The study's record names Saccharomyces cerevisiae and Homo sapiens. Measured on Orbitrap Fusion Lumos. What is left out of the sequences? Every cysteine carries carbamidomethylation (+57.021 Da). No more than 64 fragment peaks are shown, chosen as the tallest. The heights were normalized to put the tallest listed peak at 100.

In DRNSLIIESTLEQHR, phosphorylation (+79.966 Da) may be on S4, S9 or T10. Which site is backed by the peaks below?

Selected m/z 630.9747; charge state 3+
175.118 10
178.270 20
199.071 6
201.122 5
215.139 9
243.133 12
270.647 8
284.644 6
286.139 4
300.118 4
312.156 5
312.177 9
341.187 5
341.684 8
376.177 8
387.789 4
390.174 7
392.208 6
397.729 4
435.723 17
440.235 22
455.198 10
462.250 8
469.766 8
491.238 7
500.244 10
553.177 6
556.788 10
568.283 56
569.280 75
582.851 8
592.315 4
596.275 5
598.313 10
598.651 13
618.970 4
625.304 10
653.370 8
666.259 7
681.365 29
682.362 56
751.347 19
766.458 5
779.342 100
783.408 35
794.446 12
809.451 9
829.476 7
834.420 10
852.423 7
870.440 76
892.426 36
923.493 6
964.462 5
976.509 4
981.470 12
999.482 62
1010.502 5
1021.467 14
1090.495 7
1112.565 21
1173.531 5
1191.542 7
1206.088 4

S4 carries the modification: DRNS(ph)LIIESTLEQHR. b6 at 779.342, y7 at 870.440 and y8 at 999.482 can be explained by S4 but not by S9. The signal assigned to b6 at 779.342, y7 at 870.440 and y8 at 999.482 is compatible with S4 and not with T10.

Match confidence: near certain
Fragment assignments: b6 (779.342), y7 (870.440), y4 (569.280), y8 (999.482), b5-H3PO4 (568.283), y5 (682.362), b7 (892.426), y6 (783.408), b6-H3PO4 (681.365), y3 (440.235), y9 (1112.565), a6 (751.347), y7²⁺ (435.723), b8 (1021.467), precursor-H3PO4³⁺+i (598.651), b7-H3PO4 (794.446), y8-H2O (981.470), internal IE (243.133), y8²⁺ (500.244), b4-H3PO4 (455.198), y1 (175.118), y9²⁺ (556.788), precursor-H3PO4³⁺ (598.313), y2 (312.177), internal TL (215.139), y5²⁺ (341.684), b8-H3PO4²⁺ (462.250), y7-H2O (852.423), b9-H2O (1090.495), y8-H2O²⁺ (491.238), b6²⁺ (390.174), b5 (666.259), b10-H2O (1191.542), y6²⁺ (392.208), b8-H3PO4 (923.493), b5-H3PO4²⁺ (284.644), b4 (553.177), b10-H2O²⁺ (596.275), b6-H3PO4²⁺ (341.187), b7-H3PO4²⁺ (397.729)